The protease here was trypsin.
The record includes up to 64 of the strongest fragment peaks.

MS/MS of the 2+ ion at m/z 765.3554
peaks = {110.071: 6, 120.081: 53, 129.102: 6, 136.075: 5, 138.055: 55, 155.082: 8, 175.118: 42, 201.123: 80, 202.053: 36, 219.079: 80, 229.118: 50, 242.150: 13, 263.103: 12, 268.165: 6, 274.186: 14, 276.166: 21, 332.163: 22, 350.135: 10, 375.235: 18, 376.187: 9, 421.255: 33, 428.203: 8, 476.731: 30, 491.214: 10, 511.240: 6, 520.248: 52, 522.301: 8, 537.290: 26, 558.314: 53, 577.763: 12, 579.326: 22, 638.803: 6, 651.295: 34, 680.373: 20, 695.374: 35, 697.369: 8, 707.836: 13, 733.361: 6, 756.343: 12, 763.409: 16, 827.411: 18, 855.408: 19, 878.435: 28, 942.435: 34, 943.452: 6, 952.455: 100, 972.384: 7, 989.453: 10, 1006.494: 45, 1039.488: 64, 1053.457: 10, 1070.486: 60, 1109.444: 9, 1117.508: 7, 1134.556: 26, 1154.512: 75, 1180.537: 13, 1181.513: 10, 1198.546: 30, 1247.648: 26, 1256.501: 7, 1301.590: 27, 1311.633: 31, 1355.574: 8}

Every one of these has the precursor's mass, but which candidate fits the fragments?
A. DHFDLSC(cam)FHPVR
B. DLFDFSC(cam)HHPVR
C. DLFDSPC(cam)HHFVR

Which one? C, DLFDSPC(cam)HHFVR. Ion types: b and y; matched: 5 for A, 14 for B and 23 for C.

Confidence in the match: near certain, 99%
Assigned peaks: 952.455 [y7]; 201.123 [a2]; 1154.512 [y9]; 1039.488 [y8]; 558.314 [y4]; 120.081 [F immonium]; 520.248 [y8++]; 229.118 [b2]; 175.118 [y1]; 695.374 [y5]; 651.295 [y10++]; 421.255 [y3]; 476.731 [y7++]; 1301.590 [y10]; 855.408 [y6]; 274.186 [y2]; 707.836 [y11++]; 263.103 [int. FD]; 756.343 [prec-H2O++]; 577.763 [y9++]; 491.214 [b4]; 350.135 [int. FDS]; 1109.444 [b9]; 376.187 [b3]; 428.203 [y6++]; 1355.574 [b11]; 1256.501 [b10]; 972.384 [b8]; 511.240 [y8-H2O++]; 110.071 [H immonium]
Probably mixed in: AM(ox)LQQDM(ox)TGFVTR (2+), giving 219.079 [b2]; 276.166 [y2]; 332.163 [b3]; 375.235 [y3]; 522.301 [y4]; 579.326 [y5]; 680.373 [y6]; 827.411 [y7]; 942.435 [y8]; 1070.486 [y9]; 1198.546 [y10]; 1311.633 [y11]